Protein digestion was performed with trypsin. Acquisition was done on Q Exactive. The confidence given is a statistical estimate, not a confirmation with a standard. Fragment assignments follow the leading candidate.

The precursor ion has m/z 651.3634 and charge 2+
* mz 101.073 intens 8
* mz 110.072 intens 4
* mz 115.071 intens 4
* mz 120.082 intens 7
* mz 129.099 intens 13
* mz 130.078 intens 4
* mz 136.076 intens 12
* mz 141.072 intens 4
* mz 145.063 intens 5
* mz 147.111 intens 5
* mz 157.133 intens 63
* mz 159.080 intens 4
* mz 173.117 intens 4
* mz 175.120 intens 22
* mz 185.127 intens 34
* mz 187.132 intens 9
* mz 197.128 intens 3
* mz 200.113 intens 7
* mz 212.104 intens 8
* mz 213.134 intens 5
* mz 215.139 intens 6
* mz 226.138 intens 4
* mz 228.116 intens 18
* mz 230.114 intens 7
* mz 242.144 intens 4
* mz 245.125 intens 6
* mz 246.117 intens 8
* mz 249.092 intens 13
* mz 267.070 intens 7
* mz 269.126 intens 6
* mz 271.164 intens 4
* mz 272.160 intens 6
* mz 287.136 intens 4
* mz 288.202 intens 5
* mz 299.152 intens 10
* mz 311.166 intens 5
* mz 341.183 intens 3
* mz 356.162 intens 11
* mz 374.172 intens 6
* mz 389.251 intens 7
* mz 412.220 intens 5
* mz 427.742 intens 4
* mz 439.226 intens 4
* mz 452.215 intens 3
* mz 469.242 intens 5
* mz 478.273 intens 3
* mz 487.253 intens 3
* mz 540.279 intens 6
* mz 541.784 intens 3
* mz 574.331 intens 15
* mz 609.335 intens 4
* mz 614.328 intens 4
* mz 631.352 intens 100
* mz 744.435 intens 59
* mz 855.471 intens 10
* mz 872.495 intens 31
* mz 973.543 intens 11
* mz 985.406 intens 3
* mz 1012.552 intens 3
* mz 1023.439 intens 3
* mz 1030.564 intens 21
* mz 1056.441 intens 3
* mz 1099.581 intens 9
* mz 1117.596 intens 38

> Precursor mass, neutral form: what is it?
1300.712 Da, which is the difference m/z − 1.00728 multiplied by 2.

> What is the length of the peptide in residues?
Residue count: 13.

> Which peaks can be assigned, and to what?
157.13: a2+
175.12: y1+
185.13: b2+
197.13: int. TI-H2O
212.10: int. TQ-H2O
215.14: int. TI
230.11: int. TQ
269.13: int. GTQ-H2O
272.16: b3+
287.14: int. GTQ
288.20: y2+
389.25: y3+
412.22: b5-H2O+
427.74: y8-H2O++
478.27: y9-H2O++
540.28: b6-H2O+
574.33: y5+
614.33: y6-NH3+
631.35: y6+
744.44: y7+
855.47: y8-NH3+
872.50: y8+
973.54: y9+
1012.55: y10-H2O+
1030.56: y10+
1099.58: y11-H2O+
1117.60: y11+

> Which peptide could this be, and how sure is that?
ALSGTQLGGQTIR - almost certain

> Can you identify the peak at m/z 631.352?
What appears at m/z 631.352 is y6+, namely the last 6 residues (GGQTIR), charge 1+.

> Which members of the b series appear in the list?
b2 and b3.